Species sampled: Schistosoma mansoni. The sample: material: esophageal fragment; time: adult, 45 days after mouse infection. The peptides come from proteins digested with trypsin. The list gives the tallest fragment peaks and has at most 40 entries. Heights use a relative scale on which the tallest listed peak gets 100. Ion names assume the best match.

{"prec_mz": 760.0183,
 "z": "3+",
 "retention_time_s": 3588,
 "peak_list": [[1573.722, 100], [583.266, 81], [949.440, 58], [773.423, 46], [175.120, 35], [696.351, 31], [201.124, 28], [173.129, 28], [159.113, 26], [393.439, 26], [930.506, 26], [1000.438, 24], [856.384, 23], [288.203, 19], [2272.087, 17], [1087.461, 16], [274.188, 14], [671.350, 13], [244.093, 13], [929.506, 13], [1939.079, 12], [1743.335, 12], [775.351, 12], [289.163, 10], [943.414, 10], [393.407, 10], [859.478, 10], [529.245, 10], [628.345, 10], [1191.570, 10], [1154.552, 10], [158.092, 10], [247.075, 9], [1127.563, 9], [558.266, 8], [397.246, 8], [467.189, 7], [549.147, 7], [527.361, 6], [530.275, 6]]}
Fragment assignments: y1 +R 175.12, y2 +N 289.16, y4 +YM 583.27, y5 +I 696.35, y6 +C[Carbamidomethyl] 856.38, y7 +S 943.41, y8 +G 1000.44, y9 +S 1087.46, b5 558.27, b6 +L 671.35, b8 +YD 949.44, b10 +IE 1191.57, y1-NH3 158.09, a5 530.28
Top hit: SGYLHLYDIESGSC[Carbamidomethyl]IYMNR (99%)
Molecular formula: C99H148N26O32S2; Bonds covered: 11 of 18; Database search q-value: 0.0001; From protein: Clathrin heavy chain (A0A3Q0KQD5)